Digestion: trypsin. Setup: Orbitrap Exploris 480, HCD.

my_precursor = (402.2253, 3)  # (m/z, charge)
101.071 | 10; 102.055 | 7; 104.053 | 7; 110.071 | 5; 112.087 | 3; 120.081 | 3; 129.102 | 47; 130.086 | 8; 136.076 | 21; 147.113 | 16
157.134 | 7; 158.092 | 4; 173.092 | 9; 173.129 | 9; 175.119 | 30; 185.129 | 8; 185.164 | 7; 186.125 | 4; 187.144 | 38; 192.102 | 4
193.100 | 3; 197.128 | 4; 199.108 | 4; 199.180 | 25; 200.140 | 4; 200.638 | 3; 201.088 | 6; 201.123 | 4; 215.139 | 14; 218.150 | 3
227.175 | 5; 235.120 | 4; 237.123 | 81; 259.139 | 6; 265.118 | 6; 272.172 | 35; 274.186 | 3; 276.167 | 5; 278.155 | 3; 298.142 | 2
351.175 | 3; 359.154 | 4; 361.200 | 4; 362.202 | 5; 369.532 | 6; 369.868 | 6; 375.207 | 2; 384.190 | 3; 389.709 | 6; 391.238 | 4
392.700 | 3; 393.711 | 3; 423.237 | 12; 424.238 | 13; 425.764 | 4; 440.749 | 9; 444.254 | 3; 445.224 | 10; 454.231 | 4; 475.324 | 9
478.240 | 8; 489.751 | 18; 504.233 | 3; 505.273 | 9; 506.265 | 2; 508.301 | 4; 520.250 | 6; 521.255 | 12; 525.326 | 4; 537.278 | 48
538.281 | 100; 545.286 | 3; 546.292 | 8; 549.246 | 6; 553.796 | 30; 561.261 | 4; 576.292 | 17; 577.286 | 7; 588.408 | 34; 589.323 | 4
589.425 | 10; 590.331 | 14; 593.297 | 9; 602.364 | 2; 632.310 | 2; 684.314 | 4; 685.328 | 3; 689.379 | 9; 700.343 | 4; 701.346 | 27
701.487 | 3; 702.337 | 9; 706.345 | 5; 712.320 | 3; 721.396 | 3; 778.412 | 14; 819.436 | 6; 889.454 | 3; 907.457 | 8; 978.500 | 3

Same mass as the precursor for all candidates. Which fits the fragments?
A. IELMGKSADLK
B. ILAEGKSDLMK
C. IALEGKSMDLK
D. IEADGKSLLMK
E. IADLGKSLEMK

Select B (ILAEGKSDLMK).

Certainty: almost certain
Peaks accounted for: 102.055 -> E immonium, 104.053 -> M immonium, 129.102 -> y1-H2O, 130.086 -> y1-NH3, 147.113 -> y1, 199.180 -> a2, 227.175 -> b2, 278.155 -> y2, 361.200 -> y6++, 389.709 -> y7++, 391.238 -> y3, 445.224 -> y8-H2O++, 454.231 -> y8++, 489.751 -> y9++, 506.265 -> y4, 546.292 -> y10++, 593.297 -> y5, 721.396 -> y6, 778.412 -> y7, 889.454 -> y8-H2O, 907.457 -> y8, 978.500 -> y9